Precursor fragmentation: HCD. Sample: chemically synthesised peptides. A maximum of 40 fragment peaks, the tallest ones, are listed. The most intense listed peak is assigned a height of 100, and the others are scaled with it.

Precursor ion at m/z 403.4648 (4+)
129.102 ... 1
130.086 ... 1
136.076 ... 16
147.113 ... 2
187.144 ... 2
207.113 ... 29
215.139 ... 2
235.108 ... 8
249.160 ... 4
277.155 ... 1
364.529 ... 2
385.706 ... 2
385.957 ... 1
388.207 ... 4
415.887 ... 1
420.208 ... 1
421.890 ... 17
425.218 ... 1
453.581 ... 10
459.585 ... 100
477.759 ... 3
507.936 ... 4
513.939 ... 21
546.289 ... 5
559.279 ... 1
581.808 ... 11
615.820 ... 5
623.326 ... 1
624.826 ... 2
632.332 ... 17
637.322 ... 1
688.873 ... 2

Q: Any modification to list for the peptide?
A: Negative.

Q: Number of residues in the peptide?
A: Number of residues: 14.

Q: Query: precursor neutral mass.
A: The expression (m/z − 1.00728) × 4 evaluates to 1609.830 Da.

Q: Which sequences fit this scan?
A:
* AYLTAHQRLHTGDK	0.99

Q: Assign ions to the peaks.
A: 129.102 is y1-H2O, 130.086 is y1-NH3, 136.076 is imm(Y), 147.113 is y1, 187.144 is int(LT-CO), 207.113 is a2, 215.139 is int(LT), 235.108 is b2, 249.160 is int(YL-CO), 277.155 is int(YL), 364.529 is y9^3, 385.706 is y13^4, 385.957 is y13^4 iso1, 388.207 is y10^3, 420.208 is y4, 421.890 is y11^3, 459.585 is y12^3, 477.759 is y8^2, 513.939 is y13^3, 546.289 is y9^2, 581.808 is y10^2, 623.326 is y11-H2O^2, 632.332 is y11^2, 688.873 is y12^2